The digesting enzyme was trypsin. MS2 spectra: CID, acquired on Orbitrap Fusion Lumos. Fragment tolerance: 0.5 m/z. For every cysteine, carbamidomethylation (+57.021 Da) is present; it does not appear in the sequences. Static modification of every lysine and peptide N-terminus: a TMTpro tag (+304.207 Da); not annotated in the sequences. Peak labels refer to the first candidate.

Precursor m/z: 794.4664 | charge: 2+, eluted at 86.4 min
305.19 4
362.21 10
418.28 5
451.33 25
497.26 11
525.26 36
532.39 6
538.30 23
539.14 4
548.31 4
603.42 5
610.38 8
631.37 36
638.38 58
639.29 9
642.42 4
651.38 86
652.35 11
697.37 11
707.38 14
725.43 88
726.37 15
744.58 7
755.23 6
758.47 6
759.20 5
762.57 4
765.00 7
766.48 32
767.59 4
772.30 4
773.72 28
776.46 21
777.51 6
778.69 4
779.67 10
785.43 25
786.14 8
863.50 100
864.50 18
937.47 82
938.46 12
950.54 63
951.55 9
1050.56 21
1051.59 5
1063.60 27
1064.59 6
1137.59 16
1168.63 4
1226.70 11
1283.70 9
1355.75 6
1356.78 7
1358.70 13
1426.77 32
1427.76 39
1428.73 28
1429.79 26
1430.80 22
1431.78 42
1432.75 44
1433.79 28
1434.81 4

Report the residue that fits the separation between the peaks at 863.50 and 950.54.
Peak-to-peak difference 87.04; matches serine (S), residue mass 87.03.

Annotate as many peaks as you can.
451.33 y1 +K, 538.30 y2 +S, 651.38 y3 +L, 766.48 y4 +D, 863.50 y5 +P, 950.54 y6 +S, 1063.60 y7 +L, 532.39 y7++, 1226.70 y8 +Y, 362.21 b1 +G, 525.26 b2 +Y, 638.38 b3 +L, 725.43 b4 +S, 937.47 b6 +PD, 1050.56 b7 +L, 1137.59 b8 +S, 707.38 b4-H2O, 497.26 a2, 610.38 a3, 697.37 a4, 785.43 prec-H2O++, 539.14 y2 iso1, 639.29 b3 iso1, 652.35 y3 iso1, 726.37 b4 iso1, 767.59 y4 iso1, 864.50 y5 iso1, 938.46 b6 iso1, 951.55 y6 iso1, 1051.59 b7 iso1, 1064.59 y7 iso1

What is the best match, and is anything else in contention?
GYLSPDLSK
Match confidence: 0.99

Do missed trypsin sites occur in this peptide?
It has none.